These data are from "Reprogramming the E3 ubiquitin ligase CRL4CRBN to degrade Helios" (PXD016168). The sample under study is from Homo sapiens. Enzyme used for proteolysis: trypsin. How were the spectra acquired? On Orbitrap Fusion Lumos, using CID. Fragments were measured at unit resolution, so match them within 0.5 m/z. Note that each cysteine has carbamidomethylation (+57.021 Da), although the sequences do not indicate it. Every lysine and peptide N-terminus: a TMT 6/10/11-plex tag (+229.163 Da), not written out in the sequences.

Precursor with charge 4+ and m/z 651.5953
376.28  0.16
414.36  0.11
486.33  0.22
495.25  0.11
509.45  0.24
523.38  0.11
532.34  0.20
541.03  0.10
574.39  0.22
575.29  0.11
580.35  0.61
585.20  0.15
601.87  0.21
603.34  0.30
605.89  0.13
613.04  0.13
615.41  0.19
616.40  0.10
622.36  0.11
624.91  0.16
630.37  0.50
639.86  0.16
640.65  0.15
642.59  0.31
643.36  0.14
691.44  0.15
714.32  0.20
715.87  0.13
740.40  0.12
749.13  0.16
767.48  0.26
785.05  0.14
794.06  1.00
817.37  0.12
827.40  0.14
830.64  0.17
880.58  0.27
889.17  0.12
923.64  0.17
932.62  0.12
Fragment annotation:
mz,ion
532.34,y(4)
603.34,y(5)
740.40,y(6)
827.40,y(7)
794.06,y(14)(2+)
767.48,b(5)
880.58,b(6)
615.41,b(9)(2+)
889.17,b(14)(2+)
932.62,b(15)(2+)
830.64,b(13)-H2O(2+)
414.36,y(7)(2+) or y(3)-NH3
509.45,b(7)(2+) or a(3)
Rank 1: HGITELHPDVVSYVSHATQQR (probable, 90%)
Molecular formula: C111[13C]4H180N33[15N]O35 | Precursor mass error: +2.5 ppm | Bond coverage: 8 of 20 | Species: Homo sapiens | Measured neutral mass: 2602.352 Da | Order taken from the database: H1-E5, P8-D9, V10-V14, T18-R21